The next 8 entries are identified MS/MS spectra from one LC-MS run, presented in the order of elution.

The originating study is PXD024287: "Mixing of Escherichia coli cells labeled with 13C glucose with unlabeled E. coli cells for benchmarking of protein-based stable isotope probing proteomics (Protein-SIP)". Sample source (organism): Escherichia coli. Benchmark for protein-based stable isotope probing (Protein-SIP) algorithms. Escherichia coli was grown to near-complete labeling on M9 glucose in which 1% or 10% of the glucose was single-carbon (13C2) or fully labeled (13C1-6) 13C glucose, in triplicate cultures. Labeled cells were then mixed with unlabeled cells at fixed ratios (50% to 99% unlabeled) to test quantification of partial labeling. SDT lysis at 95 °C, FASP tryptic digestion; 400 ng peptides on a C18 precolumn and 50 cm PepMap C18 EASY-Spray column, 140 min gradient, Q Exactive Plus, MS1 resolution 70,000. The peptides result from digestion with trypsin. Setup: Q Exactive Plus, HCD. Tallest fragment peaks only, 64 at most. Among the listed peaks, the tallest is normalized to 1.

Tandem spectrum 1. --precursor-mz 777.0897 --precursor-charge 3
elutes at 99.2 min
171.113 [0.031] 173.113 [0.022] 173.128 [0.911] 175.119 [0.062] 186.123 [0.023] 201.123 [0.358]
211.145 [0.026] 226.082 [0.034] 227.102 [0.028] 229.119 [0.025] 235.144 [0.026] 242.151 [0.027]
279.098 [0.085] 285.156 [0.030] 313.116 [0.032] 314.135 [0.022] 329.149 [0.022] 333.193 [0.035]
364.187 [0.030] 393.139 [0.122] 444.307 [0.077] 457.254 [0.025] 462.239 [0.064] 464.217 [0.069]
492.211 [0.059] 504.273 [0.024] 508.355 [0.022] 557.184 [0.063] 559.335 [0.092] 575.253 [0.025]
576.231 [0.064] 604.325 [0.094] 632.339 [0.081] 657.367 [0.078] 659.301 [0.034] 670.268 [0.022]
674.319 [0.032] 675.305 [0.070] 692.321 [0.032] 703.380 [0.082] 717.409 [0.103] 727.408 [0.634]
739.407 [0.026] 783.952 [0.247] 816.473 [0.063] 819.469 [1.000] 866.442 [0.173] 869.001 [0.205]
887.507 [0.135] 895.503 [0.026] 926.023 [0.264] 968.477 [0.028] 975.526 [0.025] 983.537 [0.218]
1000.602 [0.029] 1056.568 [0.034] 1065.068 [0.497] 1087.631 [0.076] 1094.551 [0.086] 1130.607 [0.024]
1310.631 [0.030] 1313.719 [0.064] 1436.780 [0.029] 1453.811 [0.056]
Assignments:
  175.119 y1
  444.307 y3
  559.335 y4
  1453.811 y14
  727.408 y14^2+
  783.952 y15^2+
  819.469 y16^2+
  869.001 y17^2+
  926.023 y18^2+
  983.537 y19^2+
  1065.068 y20^2+
  201.123 b2
  364.187 b3
  692.321 b6
  1436.780 y14-NH3
  1056.568 y20-NH3^2+
  576.231 b5-NH3
  674.319 b6-H2O
  675.305 b6-NH3
  173.128 a2
  211.145 internal IP
  229.119 internal DI
  279.098 internal YD
  285.156 internal NVA
  393.139 internal YDN
  492.211 internal VYDN
Likeliest peptide: TVYDNVAIPLIIAGASGDDIRR (prob. 0.99)
PTMs: none | Calculated monoisotopic mass: 2328.2438 Da | Error: +1.5 ppm | Protein: Cell division ATP-binding protein FtsE (ftsE, P0A9R9) | Protein's organism: Escherichia coli
Probable second peptide in the scan: VAAPESLAVLFNPAR/2 at m/z 777.94, with b2 171.113, b3 242.151, y4 457.254, y7 816.473, y8 887.507, y10 1087.631, y12 1313.719

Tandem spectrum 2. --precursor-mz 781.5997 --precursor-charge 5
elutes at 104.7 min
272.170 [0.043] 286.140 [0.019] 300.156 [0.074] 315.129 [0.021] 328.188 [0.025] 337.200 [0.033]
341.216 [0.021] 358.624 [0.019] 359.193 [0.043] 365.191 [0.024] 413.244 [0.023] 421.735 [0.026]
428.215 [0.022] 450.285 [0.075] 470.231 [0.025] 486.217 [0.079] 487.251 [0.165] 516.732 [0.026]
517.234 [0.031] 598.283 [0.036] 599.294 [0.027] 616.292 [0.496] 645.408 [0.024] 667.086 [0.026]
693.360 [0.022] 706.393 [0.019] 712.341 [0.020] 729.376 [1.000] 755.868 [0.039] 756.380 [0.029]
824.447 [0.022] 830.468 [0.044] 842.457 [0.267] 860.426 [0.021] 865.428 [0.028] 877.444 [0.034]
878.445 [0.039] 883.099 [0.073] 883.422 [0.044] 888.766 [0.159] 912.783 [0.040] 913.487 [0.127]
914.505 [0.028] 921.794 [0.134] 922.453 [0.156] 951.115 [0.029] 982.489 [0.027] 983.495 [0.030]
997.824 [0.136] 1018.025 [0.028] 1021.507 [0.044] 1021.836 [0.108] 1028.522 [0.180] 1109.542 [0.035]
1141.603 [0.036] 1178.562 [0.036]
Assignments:
  359.193 y3
  487.251 y4
  616.292 y5
  729.376 y6
  365.191 y6^2+
  842.457 y7
  421.735 y7^2+
  913.487 y8
  1028.522 y9
  1141.603 y10
  337.200 b3
  450.285 b4
  755.868 b14^2+
  982.489 b18^2+
  1018.025 b19^2+
  888.766 b25^3+
  921.794 b26^3+
  997.824 b28^3+
  1021.507 b29^3+
  470.231 y4-NH3
  598.283 y5-H2O
  712.341 y6-NH3
  824.447 y7-H2O
  983.495 b9-H2O
  286.140 internal DAV
  300.156 internal IAD
  315.129 internal ADQ
  328.188 internal VLD
  428.215 internal IADQ
  486.217 internal LEQD
  1021.836 b29^3+ 13C
Likeliest peptide: AKHLFTSESVSEGHPDKIADQISDAVLDAILEQDPK (prob. 0.90)
PTMs: none | Calculated monoisotopic mass: 3902.9538 Da | Error: +2.1 ppm | Protein: S-adenosylmethionine synthase (metK, P0A819) | Protein's organism: Escherichia coli

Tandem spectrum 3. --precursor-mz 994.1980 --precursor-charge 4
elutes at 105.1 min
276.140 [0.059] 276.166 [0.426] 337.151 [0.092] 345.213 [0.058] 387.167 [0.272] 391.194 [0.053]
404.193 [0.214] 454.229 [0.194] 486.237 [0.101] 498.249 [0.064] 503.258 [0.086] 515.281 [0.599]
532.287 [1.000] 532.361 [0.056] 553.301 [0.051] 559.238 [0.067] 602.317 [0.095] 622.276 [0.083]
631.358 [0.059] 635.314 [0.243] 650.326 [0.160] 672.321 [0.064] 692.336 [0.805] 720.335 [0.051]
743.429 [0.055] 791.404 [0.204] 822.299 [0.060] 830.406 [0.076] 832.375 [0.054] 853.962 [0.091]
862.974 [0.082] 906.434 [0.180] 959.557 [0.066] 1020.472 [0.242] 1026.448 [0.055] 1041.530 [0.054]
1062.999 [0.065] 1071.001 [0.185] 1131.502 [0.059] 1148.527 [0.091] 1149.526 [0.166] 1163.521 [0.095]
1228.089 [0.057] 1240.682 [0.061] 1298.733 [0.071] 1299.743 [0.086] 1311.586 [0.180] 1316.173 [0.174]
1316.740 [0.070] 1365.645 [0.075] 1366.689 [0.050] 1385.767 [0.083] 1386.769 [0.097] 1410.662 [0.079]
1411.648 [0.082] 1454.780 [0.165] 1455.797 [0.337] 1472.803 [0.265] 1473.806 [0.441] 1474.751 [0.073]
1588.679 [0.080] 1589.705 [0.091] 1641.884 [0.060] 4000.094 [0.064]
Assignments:
  276.166 y2
  391.194 y3
  635.314 y5
  692.336 y6
  791.404 y7
  906.434 y8
  1020.472 y9
  1148.527 y10
  1311.586 y11
  1588.679 y13
  1071.001 y18^2+
  404.193 b3
  503.258 b4
  650.326 b5
  1131.502 y10-NH3
  387.167 b3-NH3
  486.237 b4-NH3
  720.335 b6-NH3
  454.229 internal PQLD
  553.301 internal PQLDV
Likeliest peptide: QFQVFSEQNTSSYSAEPQLDVNYYQNDVGPFDTR (prob. 0.90)
PTMs: none | Calculated monoisotopic mass: 3972.7715 Da | Error: -2.2 ppm | Protein: LPS-assembly protein LptD (lptD, Q8XA13) | Protein's organism: Escherichia coli

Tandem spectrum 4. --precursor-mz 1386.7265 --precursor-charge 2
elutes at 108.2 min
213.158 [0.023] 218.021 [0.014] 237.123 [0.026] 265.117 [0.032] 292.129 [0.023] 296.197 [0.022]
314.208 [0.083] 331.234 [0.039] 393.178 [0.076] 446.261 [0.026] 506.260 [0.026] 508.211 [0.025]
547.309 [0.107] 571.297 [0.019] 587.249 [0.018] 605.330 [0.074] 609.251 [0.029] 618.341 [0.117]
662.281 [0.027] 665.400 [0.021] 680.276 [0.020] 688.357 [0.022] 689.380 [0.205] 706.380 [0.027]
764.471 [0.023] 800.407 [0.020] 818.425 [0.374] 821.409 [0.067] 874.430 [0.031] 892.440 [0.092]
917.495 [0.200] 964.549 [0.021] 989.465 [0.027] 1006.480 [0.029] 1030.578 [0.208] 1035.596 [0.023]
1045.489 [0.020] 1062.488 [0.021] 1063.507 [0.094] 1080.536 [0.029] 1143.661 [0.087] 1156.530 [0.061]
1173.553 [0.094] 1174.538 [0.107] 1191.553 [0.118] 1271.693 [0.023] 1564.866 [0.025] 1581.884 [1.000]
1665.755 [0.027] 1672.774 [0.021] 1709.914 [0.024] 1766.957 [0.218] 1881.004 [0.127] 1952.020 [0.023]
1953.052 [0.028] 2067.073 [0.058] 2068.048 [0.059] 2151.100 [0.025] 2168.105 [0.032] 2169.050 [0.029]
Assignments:
  331.234 y3
  446.261 y4
  547.309 y5
  618.341 y6
  689.380 y7
  818.425 y8
  917.495 y9
  1030.578 y10
  1143.661 y11
  1581.884 y15
  1766.957 y17
  1881.004 y18
  1952.020 y19
  2067.073 y20
  2168.105 y21
  213.158 b2
  314.208 b3
  605.330 b5
  706.380 b6
  821.409 b7
  892.440 b8
  1006.480 b9
  1063.507 b10
  1191.553 b11
  800.407 y8-H2O
  1564.866 y15-NH3
  2151.100 y21-NH3
  296.197 b3-H2O
  688.357 b6-H2O
  874.430 b8-H2O
  989.465 b9-NH3
  1045.489 b10-H2O
  1173.553 b11-H2O
  1174.538 b11-NH3
  237.123 internal TY-CO
  265.117 internal TY
  292.129 internal YQ
  393.178 internal TYQ
  665.400 internal PVNQIL
Likeliest peptide: LVTYQTDANGQPVNQILVEAATDIAK (prob. 0.99)
PTMs: none | Calculated monoisotopic mass: 2771.4341 Da | Error: +1.6 ppm | Protein: Succinate--CoA ligase [ADP-forming] subunit beta (sucC, P0A838) | Protein's organism: Escherichia coli

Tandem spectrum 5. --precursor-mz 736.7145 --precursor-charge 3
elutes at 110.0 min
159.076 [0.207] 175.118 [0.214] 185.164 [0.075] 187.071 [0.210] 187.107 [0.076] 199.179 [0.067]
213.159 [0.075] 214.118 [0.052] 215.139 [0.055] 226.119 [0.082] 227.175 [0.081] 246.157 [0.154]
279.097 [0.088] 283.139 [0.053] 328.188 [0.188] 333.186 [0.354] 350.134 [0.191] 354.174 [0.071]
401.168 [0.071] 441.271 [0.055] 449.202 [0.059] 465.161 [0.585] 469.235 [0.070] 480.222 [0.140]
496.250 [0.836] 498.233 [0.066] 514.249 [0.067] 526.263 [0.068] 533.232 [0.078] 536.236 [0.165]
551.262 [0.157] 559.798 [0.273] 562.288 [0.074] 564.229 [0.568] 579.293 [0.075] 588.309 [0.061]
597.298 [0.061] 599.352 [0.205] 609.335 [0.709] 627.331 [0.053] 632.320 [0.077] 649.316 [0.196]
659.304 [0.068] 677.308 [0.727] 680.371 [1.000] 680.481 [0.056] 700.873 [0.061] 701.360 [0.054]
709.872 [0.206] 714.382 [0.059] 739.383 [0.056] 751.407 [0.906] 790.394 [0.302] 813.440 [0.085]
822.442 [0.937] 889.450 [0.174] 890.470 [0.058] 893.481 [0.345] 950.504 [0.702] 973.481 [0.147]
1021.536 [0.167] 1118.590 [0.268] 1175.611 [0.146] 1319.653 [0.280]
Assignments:
  175.118 y1
  246.157 y2
  333.186 y3
  496.250 y4
  609.335 y5
  680.371 y6
  751.407 y7
  822.442 y8
  893.481 y9
  950.504 y10
  1021.536 y11
  1118.590 y12
  559.798 y12^2+
  1175.611 y13
  588.309 y13^2+
  1319.653 y15
  709.872 y16^2+
  187.071 b2
  350.134 b3
  465.161 b4
  564.229 b5
  677.308 b6
  790.394 b7
  700.873 y16-H2O^2+
  701.360 y16-NH3^2+
  659.304 b6-H2O
  159.076 a2
  536.236 a5
  649.316 a6
  185.164 internal VL-CO
  199.179 internal LI-CO
  213.159 internal VL
  214.118 internal AAA
  226.119 internal GPA
  227.175 internal LI
  279.097 internal YD
  283.139 internal GPAG
  328.188 internal DVL
  441.271 internal DVLI
  449.202 internal AYDV
Likeliest peptide: DAYDVLIVGSGPAGAAAAIYSAR (prob. 0.99)
PTMs: none | Calculated monoisotopic mass: 2207.1222 Da | Error: -0.3 ppm | Protein: Alkyl hydroperoxide reductase subunit F (ahpF, P35340) | Protein's organism: Escherichia coli

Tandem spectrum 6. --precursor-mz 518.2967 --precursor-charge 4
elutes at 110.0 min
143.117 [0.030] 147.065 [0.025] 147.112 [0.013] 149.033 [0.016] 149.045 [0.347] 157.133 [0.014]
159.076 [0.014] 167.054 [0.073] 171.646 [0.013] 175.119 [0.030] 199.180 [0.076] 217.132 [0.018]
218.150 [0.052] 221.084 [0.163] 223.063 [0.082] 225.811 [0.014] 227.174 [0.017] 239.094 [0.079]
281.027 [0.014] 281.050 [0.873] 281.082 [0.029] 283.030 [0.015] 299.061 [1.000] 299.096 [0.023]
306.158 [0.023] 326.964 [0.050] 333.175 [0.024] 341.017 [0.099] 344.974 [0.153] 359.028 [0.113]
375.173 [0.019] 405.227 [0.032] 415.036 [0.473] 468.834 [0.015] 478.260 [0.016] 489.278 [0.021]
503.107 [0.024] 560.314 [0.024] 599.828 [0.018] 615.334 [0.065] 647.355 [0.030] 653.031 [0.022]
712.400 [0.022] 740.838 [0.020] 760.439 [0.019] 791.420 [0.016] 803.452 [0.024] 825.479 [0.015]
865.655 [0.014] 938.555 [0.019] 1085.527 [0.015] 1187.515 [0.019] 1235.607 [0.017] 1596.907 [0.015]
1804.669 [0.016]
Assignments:
  175.119 y1
  306.158 y2
  405.227 y3
  647.355 y5
  760.439 y6
  615.334 y15^3+
  653.031 y16^3+
  227.174 b2
  825.479 b7
  938.555 b8
  712.400 b12^2+
  199.180 a2
Likeliest peptide: LLALREELKDELEIVMR (prob. 0.90)
PTMs: none | Calculated monoisotopic mass: 2069.1555 Da | Error: +1.1 ppm | Protein: Phospho-2-dehydro-3-deoxyheptonate aldolase, Phe-sensitive (aroG, P0AB92) | Protein's organism: Escherichia coli

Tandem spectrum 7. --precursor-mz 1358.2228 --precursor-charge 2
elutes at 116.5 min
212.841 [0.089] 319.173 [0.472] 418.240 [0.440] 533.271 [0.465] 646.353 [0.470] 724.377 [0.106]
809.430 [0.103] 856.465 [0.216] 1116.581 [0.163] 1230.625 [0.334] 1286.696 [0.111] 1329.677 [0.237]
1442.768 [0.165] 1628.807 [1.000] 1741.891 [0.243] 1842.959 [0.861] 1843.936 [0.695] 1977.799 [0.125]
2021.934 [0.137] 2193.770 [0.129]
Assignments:
  319.173 y3
  418.240 y4
  533.271 y5
  1116.581 y10
  1230.625 y11
  1329.677 y12
  1442.768 y13
  1628.807 y15
  1741.891 y16
  1842.959 y17
  646.353 b6
  856.465 b8-NH3
Likeliest peptide: LTGFLNNITLGELVNNQEVLDVSGR (prob. 0.90)
PTMs: none | Calculated monoisotopic mass: 2714.4239 Da | Error: +2.6 ppm | Protein: HTH-type transcriptional regulator IscR (iscR, P0AGL0) | Protein's organism: Escherichia coli

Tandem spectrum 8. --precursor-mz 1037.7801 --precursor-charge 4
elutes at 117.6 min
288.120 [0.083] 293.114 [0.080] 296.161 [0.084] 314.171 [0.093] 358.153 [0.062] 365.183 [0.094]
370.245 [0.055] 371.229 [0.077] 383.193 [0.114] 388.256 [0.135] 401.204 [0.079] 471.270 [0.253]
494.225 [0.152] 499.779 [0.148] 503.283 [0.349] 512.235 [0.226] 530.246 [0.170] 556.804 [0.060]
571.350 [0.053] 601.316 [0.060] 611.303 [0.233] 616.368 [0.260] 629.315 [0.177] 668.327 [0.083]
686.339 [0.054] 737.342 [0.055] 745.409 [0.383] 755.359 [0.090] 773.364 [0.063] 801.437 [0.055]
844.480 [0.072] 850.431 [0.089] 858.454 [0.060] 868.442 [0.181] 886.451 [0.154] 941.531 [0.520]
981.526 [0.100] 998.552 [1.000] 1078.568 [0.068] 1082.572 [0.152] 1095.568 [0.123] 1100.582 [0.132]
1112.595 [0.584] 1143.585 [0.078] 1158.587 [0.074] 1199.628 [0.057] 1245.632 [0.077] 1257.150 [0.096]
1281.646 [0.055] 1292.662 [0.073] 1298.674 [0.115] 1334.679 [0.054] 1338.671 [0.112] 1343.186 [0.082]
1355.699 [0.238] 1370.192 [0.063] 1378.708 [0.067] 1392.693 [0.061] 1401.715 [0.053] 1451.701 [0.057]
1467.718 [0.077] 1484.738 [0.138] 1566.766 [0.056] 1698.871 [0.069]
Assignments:
  388.256 y3
  503.283 y4
  616.368 y5
  745.409 y6
  844.480 y7
  941.531 y8
  471.270 y8^2+
  998.552 y9
  499.779 y9^2+
  1112.595 y10
  556.804 y10^2+
  1298.674 y11
  1355.699 y12
  1484.738 y13
  1698.871 y15
  1078.568 y19^2+
  1199.628 y21^2+
  1257.150 y22^2+
  1292.662 y23^2+
  1343.186 y24^2+
  1378.708 y25^2+
  314.171 b3
  401.204 b4
  530.246 b5
  629.315 b6
  686.339 b7
  773.364 b8
  886.451 b9
  1100.582 b11
  1392.693 b13
  370.245 y3-H2O
  371.229 y3-NH3
  1095.568 y10-NH3
  1281.646 y11-NH3
  1338.671 y12-NH3
  1467.718 y13-NH3
  1334.679 y24-NH3^2+
  1370.192 y25-NH3^2+
  296.161 b3-H2O
  383.193 b4-H2O
  512.235 b5-H2O
  611.303 b6-H2O
  668.327 b7-H2O
  755.359 b8-H2O
  868.442 b9-H2O
  981.526 b10-H2O
  1082.572 b11-H2O
  1245.632 b12-H2O
  1566.766 b29-H2O^2+
  601.316 a6
  858.454 a9
  288.120 internal ASE
  293.114 internal YE
  358.153 internal GWN
Likeliest peptide: ELASEVGSLLTYEATADLETEKVTIEGWNGPVEIDQIK (prob. 0.99)
PTMs: none | Calculated monoisotopic mass: 4147.0736 Da | Error: +4.3 ppm | Protein: Uracil phosphoribosyltransferase (upp, P0A8F2) | Protein's organism: Escherichia coli